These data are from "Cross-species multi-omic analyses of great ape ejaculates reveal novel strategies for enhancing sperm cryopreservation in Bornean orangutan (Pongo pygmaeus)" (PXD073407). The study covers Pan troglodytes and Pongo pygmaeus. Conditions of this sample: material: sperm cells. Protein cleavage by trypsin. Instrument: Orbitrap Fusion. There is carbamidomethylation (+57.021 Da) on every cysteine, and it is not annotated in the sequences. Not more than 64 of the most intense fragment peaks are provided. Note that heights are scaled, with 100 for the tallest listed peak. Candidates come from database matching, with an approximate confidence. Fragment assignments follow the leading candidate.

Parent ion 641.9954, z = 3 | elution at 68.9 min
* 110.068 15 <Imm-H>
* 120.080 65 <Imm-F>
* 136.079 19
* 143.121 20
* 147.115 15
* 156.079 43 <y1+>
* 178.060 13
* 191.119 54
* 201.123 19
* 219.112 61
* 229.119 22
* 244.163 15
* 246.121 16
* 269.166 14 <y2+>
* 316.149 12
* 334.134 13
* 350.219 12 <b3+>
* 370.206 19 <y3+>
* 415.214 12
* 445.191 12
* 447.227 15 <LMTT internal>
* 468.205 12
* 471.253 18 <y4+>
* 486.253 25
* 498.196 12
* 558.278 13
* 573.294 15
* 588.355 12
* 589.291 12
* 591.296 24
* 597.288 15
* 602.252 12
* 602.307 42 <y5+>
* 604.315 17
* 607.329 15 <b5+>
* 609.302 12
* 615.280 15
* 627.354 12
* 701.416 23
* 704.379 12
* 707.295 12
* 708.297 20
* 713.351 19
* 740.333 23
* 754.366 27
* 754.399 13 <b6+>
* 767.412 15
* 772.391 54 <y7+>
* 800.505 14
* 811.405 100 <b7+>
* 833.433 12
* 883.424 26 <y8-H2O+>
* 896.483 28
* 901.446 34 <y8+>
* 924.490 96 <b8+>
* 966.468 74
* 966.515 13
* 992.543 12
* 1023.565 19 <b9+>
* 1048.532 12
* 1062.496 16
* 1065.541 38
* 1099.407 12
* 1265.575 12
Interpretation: VIHEQFGIVEGLMTTIH (99%)
Modified residues: none; Formula: C87H138N22O25S; Theoretical neutral mass: 1922.9924 Da; Share of listed intensity explained: 40%; Cleavages seen: 12 of 16; Protein's organism: Pan troglodytes; Observed mass: 1922.964 Da; Order taken from the database: V1-H3, E4-Q5, G11-L12